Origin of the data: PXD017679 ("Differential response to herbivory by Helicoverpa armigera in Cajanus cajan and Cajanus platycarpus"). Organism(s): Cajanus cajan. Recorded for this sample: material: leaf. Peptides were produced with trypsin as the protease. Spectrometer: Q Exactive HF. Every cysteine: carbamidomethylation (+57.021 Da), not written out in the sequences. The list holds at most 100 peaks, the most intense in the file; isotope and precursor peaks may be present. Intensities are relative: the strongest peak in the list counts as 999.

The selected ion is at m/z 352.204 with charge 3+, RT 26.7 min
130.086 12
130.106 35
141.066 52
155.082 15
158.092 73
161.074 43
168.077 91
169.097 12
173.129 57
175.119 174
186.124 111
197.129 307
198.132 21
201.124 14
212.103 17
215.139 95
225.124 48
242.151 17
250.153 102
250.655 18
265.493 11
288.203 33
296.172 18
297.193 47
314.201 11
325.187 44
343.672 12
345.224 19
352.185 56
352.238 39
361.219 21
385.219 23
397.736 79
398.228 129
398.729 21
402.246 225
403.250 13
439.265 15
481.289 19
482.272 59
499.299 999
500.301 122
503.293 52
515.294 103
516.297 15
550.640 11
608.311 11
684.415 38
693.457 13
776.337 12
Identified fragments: y1 = 175.12 | y2 = 288.20 | y3 = 345.22 | y4 = 402.25 | y5 = 499.30 | y5^2 = 250.15 | y6^2 = 314.20 | y7 = 684.42 | y1-NH3 = 158.09 | y4-NH3 = 385.22 | y5-NH3 = 482.27 | y8-NH3^2 = 398.23 | b2-H2O = 225.12 | a2 = 215.14 | internal PG = 155.08 | internal GK = 186.12 | internal PGG = 212.10 | internal LQ = 242.15 | internal PGGL = 325.19 | y5^2 13C = 250.66 | y8-NH3^2 13C = 398.73 | y4 13C = 403.25 | y5 13C = 500.30
Interpretation: ELQGKPGGLR
ID confidence: 0.99
Other candidates: nothing close
Modifications: none | Formula: C45H79N15O14 | Calculated monoisotopic mass: 1053.5931 Da | Bonds covered: 7 of 9 | Taxon: Cajanus cajan | Neutral mass: 1053.590 Da | Order taken from the database: E1-Q3